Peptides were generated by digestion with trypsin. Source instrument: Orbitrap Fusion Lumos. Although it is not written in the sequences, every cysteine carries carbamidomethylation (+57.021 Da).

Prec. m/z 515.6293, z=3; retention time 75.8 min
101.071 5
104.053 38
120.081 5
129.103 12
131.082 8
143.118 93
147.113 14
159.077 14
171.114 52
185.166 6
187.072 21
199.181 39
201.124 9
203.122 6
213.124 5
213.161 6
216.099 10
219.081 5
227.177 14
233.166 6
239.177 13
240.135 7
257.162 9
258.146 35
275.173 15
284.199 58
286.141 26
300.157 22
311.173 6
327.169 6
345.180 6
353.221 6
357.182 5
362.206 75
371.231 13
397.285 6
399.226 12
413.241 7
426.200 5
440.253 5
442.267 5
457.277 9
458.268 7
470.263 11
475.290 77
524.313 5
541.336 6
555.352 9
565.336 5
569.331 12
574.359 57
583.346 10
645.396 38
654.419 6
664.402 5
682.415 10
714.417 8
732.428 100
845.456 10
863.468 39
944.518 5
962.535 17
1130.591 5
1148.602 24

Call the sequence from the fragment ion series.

A precursor at m/z 515.6293 with charge 3+ means a neutral mass of 1543.866 Da.

Beginning at water plus a proton (19.018), read the y ions from the C-terminus:
y1 147.113: +128.095 = K
y2 275.173: +128.060 = Q
y3 362.206: +87.033 = S
y4 475.290: +113.084 = L/I
y5 574.359: +99.069 = V
y6 645.396: +71.037 = A
y7 732.428: +87.032 = S
y8 863.468: +131.040 = M
y9 962.535: +99.067 = V
y(n) 1148.602: +186.067 = possibly W, or A + D, or E + G (order not shown)
The gap from the last y ion to the whole peptide (MH+) is 396.27, which corresponds to an open gap

Take a proton (1.007) as the start and read the b series from the N-terminus:
b2 171.114: +170.107 = possibly A + V, or G + L/I (order not shown)
b3 284.199: +113.085 = L/I
b4 397.285: +113.086 = L/I
b(n) 583.346: +186.061 = possibly W, or A + D, or E + G (order not shown)
b(n) 682.415: +99.069 = V

Combined: [170.107]LL[186.061]VMSAVLSQK. These steps give only the mass of each gap. Leu and Ile weigh the same, so both are written L.

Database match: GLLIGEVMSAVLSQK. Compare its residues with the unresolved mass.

Gap 170.107 -> GL (170.106)
Gap 186.061 -> GE (186.064)
The peptide's calculated mass is 1543.864 Da.

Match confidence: secure
Marked peaks:
immonium Q 101.071
immonium M 104.053
y1-H2O 129.103
int(SA-CO) 131.082
a2 143.118
y1 147.113
int(SA) 159.077
b2 171.114
int(VL-CO) 185.166
int(GE) 187.072
int(LL-CO) 199.181
int(LS) 201.124
int(VL) 213.161
int(SQ) 216.099
int(MS) 219.081
int(LL) 227.177
y2-H2O 257.162
y2-NH3 258.146
y2 275.173
b3 284.199
int(GEV) 286.141
int(IGE) 300.157
y3-NH3 345.180
y3 362.206
int(SAVL) 371.231
b4 397.285
int(IGEV) 399.226
int(LIGE) 413.241
y4-H2O 457.277
y4-NH3 458.268
y4 475.290
a6 555.352
b6-H2O 565.336
y5 574.359
b6 583.346
y6 645.396
a7 654.419
b7-H2O 664.402
b7 682.415
y7-H2O 714.417
y7 732.428
y8-H2O 845.456
y8 863.468
y9-H2O 944.518
y9 962.535
y11-H2O 1130.591
y11 1148.602